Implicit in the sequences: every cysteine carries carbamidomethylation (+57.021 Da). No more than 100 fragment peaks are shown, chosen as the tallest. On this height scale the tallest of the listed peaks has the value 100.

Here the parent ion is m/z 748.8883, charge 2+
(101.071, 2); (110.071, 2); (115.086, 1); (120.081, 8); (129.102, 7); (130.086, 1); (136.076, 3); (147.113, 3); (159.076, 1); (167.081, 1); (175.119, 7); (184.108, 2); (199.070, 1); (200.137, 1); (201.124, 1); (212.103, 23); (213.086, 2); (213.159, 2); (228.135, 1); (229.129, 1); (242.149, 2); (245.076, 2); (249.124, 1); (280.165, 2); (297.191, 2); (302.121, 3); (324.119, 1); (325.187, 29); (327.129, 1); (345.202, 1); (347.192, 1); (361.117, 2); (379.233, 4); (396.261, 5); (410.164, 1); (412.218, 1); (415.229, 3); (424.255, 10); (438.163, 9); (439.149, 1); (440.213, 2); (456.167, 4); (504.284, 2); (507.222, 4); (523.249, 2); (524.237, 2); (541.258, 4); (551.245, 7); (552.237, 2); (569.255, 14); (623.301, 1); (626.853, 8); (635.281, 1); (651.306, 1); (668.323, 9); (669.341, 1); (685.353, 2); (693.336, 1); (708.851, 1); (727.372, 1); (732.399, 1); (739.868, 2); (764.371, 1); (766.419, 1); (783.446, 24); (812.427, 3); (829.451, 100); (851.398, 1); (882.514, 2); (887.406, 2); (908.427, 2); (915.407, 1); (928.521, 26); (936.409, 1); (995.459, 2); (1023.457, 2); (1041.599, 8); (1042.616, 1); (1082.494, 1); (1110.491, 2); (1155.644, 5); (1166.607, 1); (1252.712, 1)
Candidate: EDPNLVPS(fo)ISNKR (medium); else EDPNLVPSISNK(fo)R (very low); else EDPNLVPSIS(fo)NKR (very low)
Precursor neutral mass: 1495.762 Da
Interpreted peaks (best match): 175.119 (y1+) | 184.108 (int(PN-CO)) | 200.137 (int(NL-CO)) | 201.124 (int(IS)) | 212.103 (int(PN)) | 213.086 (int(DP)) | 213.159 (int(LV)) | 228.135 (int(NL)) | 245.076 (b2+) | 324.119 (b3-H2O+) | 325.187 (int(PNL)) | 327.129 (int(DPN)) | 415.229 (y7++) | 424.255 (int(PNLV)) | 438.163 (b4-H2O+) | 439.149 (b4-NH3+) | 440.213 (int(DPNL)) | 456.167 (b4+) | 504.284 (y4+) | 541.258 (a5+) | 551.245 (b5-H2O+) | 569.255 (b5+) | 626.853 (y11++) | 668.323 (b6+) | 732.399 (y6+) | 812.427 (y7-NH3+) | 829.451 (y7+) | 928.521 (y8+) | 1041.599 (y9+) | 1155.644 (y10+)

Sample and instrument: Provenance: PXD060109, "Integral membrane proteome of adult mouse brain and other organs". The sample material stems from Mus musculus. Sample details: genotype: wild type; material: heart; extract: integral membrane fraction (carbonate-extracted); time: adult. Digestion was done with trypsin.